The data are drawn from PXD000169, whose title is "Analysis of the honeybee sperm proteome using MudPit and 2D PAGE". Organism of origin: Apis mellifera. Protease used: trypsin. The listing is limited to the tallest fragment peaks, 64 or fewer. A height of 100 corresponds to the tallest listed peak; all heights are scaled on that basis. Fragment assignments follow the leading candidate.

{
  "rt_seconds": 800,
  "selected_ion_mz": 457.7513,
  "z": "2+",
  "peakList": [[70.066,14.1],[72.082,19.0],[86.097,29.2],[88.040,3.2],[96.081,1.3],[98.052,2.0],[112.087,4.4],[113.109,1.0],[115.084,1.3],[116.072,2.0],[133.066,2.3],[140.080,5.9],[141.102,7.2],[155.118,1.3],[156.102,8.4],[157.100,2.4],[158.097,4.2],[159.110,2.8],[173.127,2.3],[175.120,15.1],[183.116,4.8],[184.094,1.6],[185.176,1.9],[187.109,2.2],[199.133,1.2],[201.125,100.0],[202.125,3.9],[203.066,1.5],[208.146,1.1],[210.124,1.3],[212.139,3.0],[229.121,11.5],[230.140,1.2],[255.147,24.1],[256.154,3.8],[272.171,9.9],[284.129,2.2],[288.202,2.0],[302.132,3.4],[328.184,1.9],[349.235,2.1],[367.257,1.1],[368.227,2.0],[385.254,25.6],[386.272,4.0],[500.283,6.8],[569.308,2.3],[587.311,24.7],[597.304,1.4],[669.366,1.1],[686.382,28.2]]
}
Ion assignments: y1 175.120, y2 272.171, y3 385.254, y4 500.283, y5 587.311, y6 686.382, b2 229.121, b3 328.184, y2-NH3 255.147, y3-NH3 368.227, y5-H2O 569.308, y6-NH3 669.366, a1 88.040, a2 201.125, int VS-CO 159.110, int VS 187.109, int SD 203.066, int VSD-H2O 284.129, int VSD 302.132, imm(P) 70.066, imm(V) 72.082, imm(L/I) 86.097, imm(R-NH3) 112.087, a2 13C 202.125, y2-NH3 13C 256.154
ID: DIVSDLPR [secure, 99%]
Theoretical neutral mass: 913.4869 Da
Error: +1.3 ppm
Backbone bonds with an ion: 6 of 7
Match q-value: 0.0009
Measured neutral mass: 913.488 Da
Residues the ladder does not order: D1-I2